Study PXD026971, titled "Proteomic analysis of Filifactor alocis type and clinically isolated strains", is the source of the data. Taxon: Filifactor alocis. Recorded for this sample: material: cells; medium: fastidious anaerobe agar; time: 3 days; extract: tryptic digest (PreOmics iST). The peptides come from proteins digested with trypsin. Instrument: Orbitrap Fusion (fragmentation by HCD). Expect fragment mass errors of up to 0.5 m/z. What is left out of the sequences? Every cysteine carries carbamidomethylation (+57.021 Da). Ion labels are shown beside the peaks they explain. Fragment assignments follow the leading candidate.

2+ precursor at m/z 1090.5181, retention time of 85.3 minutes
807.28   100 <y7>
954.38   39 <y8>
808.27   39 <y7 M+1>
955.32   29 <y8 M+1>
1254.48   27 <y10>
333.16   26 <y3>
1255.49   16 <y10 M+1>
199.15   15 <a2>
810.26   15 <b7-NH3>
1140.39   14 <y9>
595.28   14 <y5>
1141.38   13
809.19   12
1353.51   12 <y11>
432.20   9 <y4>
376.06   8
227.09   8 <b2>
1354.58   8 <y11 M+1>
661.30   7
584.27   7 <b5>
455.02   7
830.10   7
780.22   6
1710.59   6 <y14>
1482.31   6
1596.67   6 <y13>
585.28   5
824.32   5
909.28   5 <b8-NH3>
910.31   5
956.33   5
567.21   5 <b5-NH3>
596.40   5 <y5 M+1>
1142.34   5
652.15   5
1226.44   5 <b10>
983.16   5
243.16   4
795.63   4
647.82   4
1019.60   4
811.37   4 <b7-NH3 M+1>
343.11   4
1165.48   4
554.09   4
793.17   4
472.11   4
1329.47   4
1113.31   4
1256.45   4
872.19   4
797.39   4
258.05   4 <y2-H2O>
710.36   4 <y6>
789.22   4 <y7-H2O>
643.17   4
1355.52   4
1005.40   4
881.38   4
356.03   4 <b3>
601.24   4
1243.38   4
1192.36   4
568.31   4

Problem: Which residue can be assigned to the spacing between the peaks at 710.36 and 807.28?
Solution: The peaks are 96.92 apart, matching proline (P) with residue mass 97.05.

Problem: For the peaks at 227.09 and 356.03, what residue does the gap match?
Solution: The two peaks differ by 128.94; this matches glutamate (E), residue mass 129.04.

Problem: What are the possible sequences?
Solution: LIENNNEVNWFPDYVGEK
Confidence: very high, 99%